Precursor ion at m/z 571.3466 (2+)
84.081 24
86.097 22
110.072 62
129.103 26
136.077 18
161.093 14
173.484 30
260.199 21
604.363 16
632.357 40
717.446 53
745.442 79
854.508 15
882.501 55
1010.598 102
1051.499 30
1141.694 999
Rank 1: RQTFVIHKL
Confidence: firm
Modified residues: none; Molecular formula: C53H88N16O12; Monoisotopic mass: 1140.6768 Da; Intensity explained: 93%; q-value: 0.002; Source protein: Shugoshin 2 (SGO2, Q562F6); Protein positions: 535-543; Order not shown by the fragments: R1-V5
Annotation:
  84.081 imm. K-NH3
  86.097 imm. L/I
  110.072 imm. H
  260.199 y2+
  604.363 a5+
  632.357 b5+
  717.446 a6+
  745.442 b6+
  854.508 a7+
  882.501 b7+
  1010.598 b8+
  1141.694 precursor+

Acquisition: Taxonomy: Homo sapiens. Recorded for this sample: run type: fraction series; strain: SK-N-MC expressing HLA-A*02:01; material: cells; health: Ewing sarcoma; treatment: untreated; extract: HLA class I peptides (bb7.2 immunoprecipitation); fraction: 10. The peptides went into the measurement without being digested by a protease. MS/MS acquired on Orbitrap Fusion.